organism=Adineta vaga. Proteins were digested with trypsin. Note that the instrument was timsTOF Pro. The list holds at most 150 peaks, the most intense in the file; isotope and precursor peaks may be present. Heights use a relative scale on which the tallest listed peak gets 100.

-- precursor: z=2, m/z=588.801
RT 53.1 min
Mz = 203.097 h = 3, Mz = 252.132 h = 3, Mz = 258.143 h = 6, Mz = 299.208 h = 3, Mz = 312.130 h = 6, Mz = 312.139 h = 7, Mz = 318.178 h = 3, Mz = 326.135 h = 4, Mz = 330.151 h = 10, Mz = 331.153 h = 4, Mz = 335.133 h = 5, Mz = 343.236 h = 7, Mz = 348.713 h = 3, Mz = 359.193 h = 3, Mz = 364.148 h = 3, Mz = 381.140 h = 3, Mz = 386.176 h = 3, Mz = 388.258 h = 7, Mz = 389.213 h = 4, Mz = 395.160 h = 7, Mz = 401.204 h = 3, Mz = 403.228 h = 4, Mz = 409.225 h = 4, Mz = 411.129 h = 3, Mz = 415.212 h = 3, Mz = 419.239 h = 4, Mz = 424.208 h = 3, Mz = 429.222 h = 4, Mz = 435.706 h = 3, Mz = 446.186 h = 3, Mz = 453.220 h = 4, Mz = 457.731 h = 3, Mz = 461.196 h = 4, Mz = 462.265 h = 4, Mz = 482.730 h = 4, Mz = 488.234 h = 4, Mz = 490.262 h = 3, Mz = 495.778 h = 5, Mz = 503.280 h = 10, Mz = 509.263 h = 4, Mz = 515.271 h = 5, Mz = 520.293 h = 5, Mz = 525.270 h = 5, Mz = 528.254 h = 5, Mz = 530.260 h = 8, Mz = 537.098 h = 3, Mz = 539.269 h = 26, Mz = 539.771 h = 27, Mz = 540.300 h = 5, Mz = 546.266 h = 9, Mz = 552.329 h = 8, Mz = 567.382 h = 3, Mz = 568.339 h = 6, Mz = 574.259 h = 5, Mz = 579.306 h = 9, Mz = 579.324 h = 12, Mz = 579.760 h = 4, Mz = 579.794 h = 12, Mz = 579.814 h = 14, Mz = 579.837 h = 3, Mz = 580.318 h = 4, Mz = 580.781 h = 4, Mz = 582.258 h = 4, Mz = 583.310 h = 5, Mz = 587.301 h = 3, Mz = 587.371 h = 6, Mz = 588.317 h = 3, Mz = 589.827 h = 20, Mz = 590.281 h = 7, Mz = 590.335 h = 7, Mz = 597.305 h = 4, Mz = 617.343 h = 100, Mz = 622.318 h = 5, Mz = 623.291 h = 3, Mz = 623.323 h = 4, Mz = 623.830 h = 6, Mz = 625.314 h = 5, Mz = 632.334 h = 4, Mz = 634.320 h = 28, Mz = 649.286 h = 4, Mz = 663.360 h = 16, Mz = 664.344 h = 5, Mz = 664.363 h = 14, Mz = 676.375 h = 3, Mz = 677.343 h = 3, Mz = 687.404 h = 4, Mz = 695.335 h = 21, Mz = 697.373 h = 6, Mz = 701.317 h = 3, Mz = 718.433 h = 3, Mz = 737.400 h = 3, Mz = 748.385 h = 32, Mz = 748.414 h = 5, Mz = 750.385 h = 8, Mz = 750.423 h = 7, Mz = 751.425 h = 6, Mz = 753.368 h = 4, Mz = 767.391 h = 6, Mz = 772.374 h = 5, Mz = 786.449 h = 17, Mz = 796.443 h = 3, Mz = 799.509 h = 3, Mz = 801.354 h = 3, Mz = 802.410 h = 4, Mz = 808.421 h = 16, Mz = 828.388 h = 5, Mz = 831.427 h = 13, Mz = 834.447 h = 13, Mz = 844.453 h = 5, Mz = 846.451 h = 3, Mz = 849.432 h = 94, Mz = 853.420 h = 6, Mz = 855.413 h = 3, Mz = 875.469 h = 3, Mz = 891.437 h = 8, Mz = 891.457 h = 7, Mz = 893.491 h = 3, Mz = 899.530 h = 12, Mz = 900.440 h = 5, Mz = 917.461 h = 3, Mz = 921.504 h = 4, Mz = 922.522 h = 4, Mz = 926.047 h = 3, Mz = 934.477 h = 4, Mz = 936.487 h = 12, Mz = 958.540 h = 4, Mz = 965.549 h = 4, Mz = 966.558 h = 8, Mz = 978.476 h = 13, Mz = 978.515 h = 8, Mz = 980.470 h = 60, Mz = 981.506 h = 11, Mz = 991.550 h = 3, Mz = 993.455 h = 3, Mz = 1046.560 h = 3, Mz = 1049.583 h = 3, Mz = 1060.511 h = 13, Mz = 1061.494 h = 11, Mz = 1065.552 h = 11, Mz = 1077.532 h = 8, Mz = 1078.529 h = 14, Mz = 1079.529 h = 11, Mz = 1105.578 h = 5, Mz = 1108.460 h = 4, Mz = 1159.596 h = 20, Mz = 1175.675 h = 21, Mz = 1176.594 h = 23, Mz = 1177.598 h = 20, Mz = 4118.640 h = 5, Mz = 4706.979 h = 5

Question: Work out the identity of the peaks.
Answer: PMT-H2O internal = 312.139, PMT internal = 330.151, PMT internal iso1 = 331.153, y3 = 419.239, b4 = 429.222, y4 = 520.293, y9-H2O++ = 530.260, y9++ = 539.269, y9++ iso1 = 539.771, parent-H2O++ = 579.794, y5 = 617.343, y6 = 748.385, y7-H2O = 831.427, y7 = 849.432, y8 = 980.470, y9-NH3 = 1060.511, y9 = 1077.532, parent = 1176.594, parent iso1 = 1177.598

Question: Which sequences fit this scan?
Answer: VPMTMPTMIR, very high

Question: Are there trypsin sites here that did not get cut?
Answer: None.

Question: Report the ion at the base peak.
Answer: Ion y5 is the peak at m/z 617.343: the last 5 residues (PTMIR), charge 1+.

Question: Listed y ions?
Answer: y3, y4, y5, y6, y7, y8 and y9.